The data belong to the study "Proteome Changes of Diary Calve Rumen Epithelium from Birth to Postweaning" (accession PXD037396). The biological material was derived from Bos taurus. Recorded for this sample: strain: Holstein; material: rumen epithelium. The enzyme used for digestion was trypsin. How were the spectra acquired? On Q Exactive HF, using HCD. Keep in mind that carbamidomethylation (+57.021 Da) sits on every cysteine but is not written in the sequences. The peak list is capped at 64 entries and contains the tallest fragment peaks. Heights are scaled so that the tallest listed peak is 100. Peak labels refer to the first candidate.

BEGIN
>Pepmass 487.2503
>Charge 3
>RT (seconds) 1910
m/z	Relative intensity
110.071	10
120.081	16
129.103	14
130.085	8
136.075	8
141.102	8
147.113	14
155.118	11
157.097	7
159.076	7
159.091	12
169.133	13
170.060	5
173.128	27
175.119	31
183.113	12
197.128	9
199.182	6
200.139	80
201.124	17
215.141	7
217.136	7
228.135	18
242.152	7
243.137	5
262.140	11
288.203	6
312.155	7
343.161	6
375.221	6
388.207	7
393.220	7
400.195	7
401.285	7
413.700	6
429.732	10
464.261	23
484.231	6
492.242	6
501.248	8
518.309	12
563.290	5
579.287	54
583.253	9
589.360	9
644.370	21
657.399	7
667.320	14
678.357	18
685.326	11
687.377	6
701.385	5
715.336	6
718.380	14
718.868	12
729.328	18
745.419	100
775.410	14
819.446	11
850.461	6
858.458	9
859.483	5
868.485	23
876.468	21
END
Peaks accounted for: Imm-F 120.081, Imm-W 159.091, y1 175.119, int(PVD) 312.155, y7²⁺ 388.207, y3 393.220, y4 464.261, b4 501.248, y5 579.287, b6-H2O 667.320, y6 678.357, b6 685.326, y7 775.410
ID: WKDAPSPVDAAFR
Assignment confidence: firm, 99%
Mods: none; Calculated monoisotopic mass: 1458.7256 Da; Precursor mass error: +2.4 ppm; Explained intensity: 25%; Bonds covered: 7 of 12; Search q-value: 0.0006; Protein match: Hemopexin (HPX, Q3SZV7); Species: Bos taurus; Observed mass: 1458.729 Da